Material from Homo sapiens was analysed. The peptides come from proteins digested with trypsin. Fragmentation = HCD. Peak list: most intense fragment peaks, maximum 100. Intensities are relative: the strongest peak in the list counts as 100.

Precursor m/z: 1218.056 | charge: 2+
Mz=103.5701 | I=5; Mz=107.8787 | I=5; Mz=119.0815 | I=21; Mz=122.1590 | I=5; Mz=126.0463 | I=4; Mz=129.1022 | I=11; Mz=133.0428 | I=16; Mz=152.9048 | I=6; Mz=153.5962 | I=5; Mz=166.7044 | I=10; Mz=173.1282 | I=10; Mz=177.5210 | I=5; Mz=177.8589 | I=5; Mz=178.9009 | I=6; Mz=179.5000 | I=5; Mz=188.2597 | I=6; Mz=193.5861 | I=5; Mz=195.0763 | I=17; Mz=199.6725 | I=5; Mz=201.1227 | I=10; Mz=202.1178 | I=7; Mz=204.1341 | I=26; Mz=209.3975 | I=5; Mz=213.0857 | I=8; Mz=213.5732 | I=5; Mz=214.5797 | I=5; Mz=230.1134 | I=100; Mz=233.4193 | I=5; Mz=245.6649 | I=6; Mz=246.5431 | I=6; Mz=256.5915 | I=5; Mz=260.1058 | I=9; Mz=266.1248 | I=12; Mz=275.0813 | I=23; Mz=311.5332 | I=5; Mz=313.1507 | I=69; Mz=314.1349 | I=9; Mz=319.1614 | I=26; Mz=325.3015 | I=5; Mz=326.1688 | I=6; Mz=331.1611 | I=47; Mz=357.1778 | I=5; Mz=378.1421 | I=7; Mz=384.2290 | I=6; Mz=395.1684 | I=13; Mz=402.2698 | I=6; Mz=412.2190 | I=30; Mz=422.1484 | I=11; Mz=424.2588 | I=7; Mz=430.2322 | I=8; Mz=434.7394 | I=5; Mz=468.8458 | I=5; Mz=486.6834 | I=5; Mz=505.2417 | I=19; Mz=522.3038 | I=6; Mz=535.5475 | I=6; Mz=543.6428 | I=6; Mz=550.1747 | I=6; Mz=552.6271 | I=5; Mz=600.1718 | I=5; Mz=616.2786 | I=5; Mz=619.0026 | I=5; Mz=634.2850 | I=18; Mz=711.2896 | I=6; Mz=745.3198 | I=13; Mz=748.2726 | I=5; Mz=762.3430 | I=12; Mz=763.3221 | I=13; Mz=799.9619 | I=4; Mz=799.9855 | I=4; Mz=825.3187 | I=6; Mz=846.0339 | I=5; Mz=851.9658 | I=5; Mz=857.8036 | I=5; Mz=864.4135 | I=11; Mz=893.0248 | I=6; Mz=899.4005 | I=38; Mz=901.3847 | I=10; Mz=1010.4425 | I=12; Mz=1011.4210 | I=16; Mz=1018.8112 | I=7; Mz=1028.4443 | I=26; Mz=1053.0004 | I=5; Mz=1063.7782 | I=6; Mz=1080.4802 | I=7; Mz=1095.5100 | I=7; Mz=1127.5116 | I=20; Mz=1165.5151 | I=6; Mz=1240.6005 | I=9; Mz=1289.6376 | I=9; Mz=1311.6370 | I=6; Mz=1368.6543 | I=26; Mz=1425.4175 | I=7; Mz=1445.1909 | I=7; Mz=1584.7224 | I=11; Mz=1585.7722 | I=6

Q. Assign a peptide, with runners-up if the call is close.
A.
1) TQTVC[+57.0215]NFTDGALVQ[+0.9840]HQEWDGK [95%]

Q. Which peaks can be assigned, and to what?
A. 204.1341 [y2], 319.1614 [y3], 505.2417 [y4], 634.2850 [y5], 762.3430 [y6], 899.4005 [y7], 1028.4443 [y8], 1127.5116 [y9], 1240.6005 [y10], 1311.6370 [y11], 1368.6543 [y12], 1584.7224 [y14], 230.1134 [b2], 331.1611 [b3], 430.2322 [b4], 129.1022 [y1-H2O], 616.2786 [y5-H2O], 745.3198 [y6-NH3], 1010.4425 [y8-H2O], 1011.4210 [y8-NH3], 213.0857 [b2-NH3], 313.1507 [b3-H2O], 314.1349 [b3-NH3], 412.2190 [b4-H2O], 202.1178 [a2], 173.1282 [TV-CO internal], 201.1227 [TV internal], 260.1058 [VC[+57.0215] internal], 266.1248 [HQ internal], 275.0813 [C[+57.0215]N internal], 357.1778 [DGAL internal], 395.1684 [Q[+0.9840]HQ internal], 422.1484 [C[+57.0215]NF internal], 133.0428 [imm. C(cam)]

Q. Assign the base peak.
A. m/z 230.1134 is b2: the first 2 residues (TQ), charge 1+.